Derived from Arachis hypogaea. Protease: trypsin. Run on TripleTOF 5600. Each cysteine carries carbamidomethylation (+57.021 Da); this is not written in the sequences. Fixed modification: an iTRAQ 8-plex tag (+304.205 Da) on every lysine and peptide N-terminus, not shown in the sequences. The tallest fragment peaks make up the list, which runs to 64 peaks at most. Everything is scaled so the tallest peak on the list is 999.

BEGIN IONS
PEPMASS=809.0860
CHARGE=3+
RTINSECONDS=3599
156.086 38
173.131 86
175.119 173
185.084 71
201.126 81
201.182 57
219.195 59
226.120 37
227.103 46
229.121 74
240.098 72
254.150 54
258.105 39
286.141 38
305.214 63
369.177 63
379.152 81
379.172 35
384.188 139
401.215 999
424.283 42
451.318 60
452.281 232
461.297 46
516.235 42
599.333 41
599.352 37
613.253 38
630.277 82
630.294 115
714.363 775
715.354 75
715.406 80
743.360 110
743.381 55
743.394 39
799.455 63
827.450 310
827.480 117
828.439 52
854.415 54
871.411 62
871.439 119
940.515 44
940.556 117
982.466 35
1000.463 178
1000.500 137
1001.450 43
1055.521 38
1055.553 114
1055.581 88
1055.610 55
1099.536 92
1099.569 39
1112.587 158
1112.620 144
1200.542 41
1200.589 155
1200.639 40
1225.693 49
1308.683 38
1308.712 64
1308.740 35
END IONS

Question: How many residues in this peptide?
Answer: Length: 18 residues.

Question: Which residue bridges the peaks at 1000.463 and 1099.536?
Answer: The residue matching the gap of 99.073 is valine (V), residue mass 99.068.

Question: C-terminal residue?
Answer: It is arginine (R).

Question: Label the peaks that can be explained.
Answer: 175.119 y1 | 227.103 int. PE | 286.141 int. LDG | 305.214 tag ion | 384.188 y3-17 | 401.215 y3 | 424.283 a1 | 452.281 b1 | 516.235 y4 | 599.352 b2 | 613.253 y5-17 | 630.277 y5 | 714.363 b3 | 743.360 y6 | 827.450 b4 | 854.415 y7-17 | 871.439 y7 | 940.556 b5 | 982.466 y8-18 | 1000.463 y8 | 1055.581 b6 | 1099.536 y9 | 1112.587 b7 | 1200.589 y10 | 1225.693 b8 | 1308.712 b9-18

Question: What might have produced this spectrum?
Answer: FFDILDGLTVEQINDPER (99%)

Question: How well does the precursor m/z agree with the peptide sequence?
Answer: The m/z should be 809.0899 in theory, so the error is -4.9 ppm.